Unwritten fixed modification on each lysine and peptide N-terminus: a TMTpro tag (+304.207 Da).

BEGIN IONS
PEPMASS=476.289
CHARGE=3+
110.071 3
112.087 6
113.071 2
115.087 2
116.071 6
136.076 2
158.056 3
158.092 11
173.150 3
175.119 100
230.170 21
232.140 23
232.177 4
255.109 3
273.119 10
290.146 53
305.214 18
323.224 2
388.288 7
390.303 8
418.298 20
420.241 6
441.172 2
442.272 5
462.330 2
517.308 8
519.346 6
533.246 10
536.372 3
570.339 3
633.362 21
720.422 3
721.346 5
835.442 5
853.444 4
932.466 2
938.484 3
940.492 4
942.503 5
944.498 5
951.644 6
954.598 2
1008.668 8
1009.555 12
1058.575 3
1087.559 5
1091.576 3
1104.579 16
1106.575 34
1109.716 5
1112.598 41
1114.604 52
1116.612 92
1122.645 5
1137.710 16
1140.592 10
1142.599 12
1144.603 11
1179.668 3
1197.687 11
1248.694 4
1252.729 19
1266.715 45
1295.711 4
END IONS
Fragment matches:
175.119: y1
290.146: y2
1009.555: y6
418.298: b1
519.346: b2
951.644: b3
1008.668: b4
1137.710: b5
1252.729: b6
158.092: y1-17
273.119: y2-17
390.303: a1
1109.716: a5
720.422: int. TKGE
112.087: Imm-R-17
305.214: cleaved tag
ID: ITKGEDR, probability 0.99
Modified residues: only the fixed ones
Formula: C49[13C]14H109N13[15N]4O19
Bonds covered: 6 of 6
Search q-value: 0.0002
Protein: Titin (Ttn, A2ASS6)
Residues: 16408-16414
Neutral mass: 1425.845 Da

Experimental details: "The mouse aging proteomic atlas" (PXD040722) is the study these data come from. The sample derives from Mus musculus. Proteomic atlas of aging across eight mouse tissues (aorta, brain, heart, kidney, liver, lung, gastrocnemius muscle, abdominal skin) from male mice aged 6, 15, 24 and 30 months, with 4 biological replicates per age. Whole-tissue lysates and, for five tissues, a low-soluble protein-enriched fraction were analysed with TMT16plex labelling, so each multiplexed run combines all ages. The sample: strain: C57BL/6J; genotype: wild type; mixed in run: ages 6, 15, 24 and 30 months. The peptides come from proteins digested with trypsin. Recorded on Orbitrap Fusion Lumos.